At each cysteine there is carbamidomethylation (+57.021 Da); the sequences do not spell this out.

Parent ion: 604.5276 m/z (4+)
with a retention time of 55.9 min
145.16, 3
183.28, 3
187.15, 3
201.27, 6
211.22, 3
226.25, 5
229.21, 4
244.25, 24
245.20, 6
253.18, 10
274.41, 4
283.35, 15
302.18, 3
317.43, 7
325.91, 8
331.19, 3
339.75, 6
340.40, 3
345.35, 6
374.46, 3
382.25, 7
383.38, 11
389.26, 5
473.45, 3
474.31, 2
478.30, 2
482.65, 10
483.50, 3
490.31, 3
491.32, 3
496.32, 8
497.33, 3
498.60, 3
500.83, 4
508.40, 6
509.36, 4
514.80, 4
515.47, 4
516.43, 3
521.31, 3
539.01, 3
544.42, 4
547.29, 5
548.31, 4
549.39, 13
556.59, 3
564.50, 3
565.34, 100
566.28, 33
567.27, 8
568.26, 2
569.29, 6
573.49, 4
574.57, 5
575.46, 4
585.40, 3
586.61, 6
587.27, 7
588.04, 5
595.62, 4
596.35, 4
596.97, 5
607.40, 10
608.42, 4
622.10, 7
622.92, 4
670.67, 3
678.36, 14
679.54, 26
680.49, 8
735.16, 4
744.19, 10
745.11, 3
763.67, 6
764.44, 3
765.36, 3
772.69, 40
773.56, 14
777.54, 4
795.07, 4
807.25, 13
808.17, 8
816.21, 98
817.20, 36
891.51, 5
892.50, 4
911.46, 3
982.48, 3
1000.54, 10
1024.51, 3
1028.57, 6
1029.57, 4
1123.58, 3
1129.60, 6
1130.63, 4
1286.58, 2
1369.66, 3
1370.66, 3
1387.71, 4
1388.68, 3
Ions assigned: none made
Peptide call: unknown
Neutral mass: 2414.081 Da

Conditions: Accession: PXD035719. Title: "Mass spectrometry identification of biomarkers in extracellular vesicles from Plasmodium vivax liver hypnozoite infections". Sample details: material: plasma extracellular vesicles. The proteins were cleaved with trypsin. Acquired on Orbitrap Fusion Lumos with HCD. The fragment scans are low resolution (about ±0.5 m/z).